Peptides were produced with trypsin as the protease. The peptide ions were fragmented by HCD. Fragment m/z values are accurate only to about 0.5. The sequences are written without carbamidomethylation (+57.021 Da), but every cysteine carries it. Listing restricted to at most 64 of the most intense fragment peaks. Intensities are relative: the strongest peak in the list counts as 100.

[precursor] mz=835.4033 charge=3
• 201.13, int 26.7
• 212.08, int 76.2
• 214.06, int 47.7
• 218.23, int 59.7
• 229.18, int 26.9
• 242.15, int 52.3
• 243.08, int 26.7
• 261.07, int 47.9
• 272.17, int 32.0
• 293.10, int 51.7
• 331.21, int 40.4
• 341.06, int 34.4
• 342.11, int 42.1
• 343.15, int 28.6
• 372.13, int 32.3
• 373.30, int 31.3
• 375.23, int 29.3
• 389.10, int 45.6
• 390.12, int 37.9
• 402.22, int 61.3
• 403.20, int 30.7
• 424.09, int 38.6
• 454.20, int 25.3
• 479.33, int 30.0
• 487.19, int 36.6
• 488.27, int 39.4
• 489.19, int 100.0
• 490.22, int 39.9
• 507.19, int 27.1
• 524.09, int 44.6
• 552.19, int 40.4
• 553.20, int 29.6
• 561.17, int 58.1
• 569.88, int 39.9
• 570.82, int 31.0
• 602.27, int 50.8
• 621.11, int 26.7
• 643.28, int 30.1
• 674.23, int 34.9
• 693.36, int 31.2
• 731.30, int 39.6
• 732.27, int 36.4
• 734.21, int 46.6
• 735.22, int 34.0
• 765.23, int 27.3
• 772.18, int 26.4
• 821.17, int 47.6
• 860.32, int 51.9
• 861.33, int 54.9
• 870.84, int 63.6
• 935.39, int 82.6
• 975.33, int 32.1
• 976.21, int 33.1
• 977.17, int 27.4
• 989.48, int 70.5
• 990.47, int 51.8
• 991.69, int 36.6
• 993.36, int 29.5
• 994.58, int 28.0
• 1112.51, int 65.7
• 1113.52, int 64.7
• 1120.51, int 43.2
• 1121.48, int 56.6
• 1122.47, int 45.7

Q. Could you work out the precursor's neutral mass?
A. 2503.188 Da, found by subtracting 1.00728 from the m/z and multiplying the difference by 3.

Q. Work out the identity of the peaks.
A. {"218.23": "y2 +AK", "331.21": "y3 +L", "402.22": "y4 +A", "489.19": "y5 +S", "602.27": "y6 +I", "731.30": "y7 +E", "860.32": "y8 +E", "989.48": "y9 +E", "1120.51": "y10 +M", "561.17": "y10++", "242.15": "b2 +QI", "389.10": "b3 +F", "552.19": "b4 +Y", "993.36": "b8", "643.28": "b10++ +YE", "201.13": "y2-NH3", "214.06": "a2", "490.22": "y5 isotope", "990.47": "y9 isotope"}

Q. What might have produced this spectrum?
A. QIFYPNETYEVMEEEISALAK, 0.99

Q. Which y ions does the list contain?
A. y2, y3, y4, y5, y6, y7, y8, y9 and y10.

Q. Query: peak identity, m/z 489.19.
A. Peak m/z 489.19 -> y5: the last 5 residues (SALAK), charge 1+.

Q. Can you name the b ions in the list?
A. b2, b3, b4, b8 and b10.

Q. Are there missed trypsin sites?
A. No missed cleavages.